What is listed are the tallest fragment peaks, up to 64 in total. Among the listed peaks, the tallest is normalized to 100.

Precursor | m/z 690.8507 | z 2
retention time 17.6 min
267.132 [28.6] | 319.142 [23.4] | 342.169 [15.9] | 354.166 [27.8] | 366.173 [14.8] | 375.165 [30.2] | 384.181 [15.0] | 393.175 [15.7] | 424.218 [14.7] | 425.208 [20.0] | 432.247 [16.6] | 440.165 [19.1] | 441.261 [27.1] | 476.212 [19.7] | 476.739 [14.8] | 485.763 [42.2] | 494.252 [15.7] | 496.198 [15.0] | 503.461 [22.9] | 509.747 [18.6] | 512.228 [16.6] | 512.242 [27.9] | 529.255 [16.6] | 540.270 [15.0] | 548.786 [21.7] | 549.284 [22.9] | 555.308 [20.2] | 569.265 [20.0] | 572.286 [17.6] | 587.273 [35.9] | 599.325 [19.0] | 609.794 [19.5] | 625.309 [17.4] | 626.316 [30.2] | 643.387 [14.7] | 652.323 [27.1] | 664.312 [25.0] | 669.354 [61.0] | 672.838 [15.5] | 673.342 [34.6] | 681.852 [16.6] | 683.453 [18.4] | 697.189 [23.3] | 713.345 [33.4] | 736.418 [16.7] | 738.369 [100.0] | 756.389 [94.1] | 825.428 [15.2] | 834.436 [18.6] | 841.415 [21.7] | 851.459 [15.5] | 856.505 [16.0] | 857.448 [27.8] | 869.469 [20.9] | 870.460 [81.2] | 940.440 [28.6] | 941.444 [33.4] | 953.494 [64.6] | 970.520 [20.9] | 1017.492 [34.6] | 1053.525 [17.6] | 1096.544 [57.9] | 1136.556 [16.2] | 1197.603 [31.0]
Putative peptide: IDVLNNSLTGSTF
Confidence: firm, 99%
Alternatives: -
Modified residues: none | Calculated monoisotopic mass: 1379.6933 Da | Share of listed intensity explained: 42% | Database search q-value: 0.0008 | Measured neutral mass: 1379.687 Da
Explained peaks:
mz,ion
267.132,y2 +TF
354.166,y3 +S
512.242,y5 +TG
625.309,y6 +L
940.440,y9 +NNS
1053.525,y10 +L
555.308,b5
669.354,b6 +N
756.389,b7 +S
869.469,b8 +L
970.520,b9 +T
393.175,y4-H2O
652.323,b6-NH3
738.369,b7-H2O
851.459,b8-H2O
953.494,b9-NH3
1096.544,b11-H2O
1197.603,b12-H2O
681.852,parent-H2O^2
941.444,y9 isotope

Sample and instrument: The protease here was trypsin. How were the spectra acquired? On timsTOF Pro, using CID.